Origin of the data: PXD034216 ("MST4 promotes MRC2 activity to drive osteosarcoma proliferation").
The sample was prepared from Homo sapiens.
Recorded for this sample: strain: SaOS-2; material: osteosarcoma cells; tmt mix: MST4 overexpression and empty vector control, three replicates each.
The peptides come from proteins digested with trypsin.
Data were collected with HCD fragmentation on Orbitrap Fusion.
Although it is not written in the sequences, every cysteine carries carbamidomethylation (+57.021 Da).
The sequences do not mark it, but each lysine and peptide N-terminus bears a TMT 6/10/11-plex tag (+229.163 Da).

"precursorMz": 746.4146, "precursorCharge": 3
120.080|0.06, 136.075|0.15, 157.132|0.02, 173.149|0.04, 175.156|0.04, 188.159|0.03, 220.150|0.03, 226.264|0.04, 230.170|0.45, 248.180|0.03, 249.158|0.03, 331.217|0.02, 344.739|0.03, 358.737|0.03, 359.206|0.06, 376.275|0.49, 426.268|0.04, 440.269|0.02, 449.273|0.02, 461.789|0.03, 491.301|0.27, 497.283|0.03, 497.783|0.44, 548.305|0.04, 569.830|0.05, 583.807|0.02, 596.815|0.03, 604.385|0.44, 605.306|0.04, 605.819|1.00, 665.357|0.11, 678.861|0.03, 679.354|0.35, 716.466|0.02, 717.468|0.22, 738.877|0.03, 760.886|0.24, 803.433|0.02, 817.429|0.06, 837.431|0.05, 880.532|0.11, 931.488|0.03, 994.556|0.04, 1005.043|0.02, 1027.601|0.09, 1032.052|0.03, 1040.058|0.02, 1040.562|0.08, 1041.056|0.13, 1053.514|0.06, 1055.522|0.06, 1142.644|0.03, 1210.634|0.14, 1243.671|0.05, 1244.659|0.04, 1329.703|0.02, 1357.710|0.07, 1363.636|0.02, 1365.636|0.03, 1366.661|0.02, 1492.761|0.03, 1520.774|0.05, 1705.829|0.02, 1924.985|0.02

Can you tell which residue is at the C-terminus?
Lysine [K].

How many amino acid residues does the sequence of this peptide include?
Its length is 12 residues.

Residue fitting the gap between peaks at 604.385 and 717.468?
The spacing of 113.083 matches leucine or isoleucine (L/I), whose residue mass is 113.084.

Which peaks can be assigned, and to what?
y1 = 376.275; y2 = 491.301; y3 = 604.385; y4 = 717.468; y5 = 880.532; y6 = 1027.601; y8 = 1243.671; b2 = 716.466; b2++ = 358.737; b3++ = 440.269; b4 = 994.556; b4++ = 497.783; b5++ = 548.305; b6 = 1210.634; b6++ = 605.819; b7 = 1357.710; b7++ = 679.354; b8 = 1520.774; b8++ = 760.886; b9++ = 817.429; b11++ = 931.488; b6-H2O++ = 596.815; a1 = 331.217; a7 = 1329.703; a8 = 1492.761; Imm-F = 120.080; Imm-Y = 136.075; cleaved tag = 230.170

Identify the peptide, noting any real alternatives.
1) EKYDTDFYILDK (99%)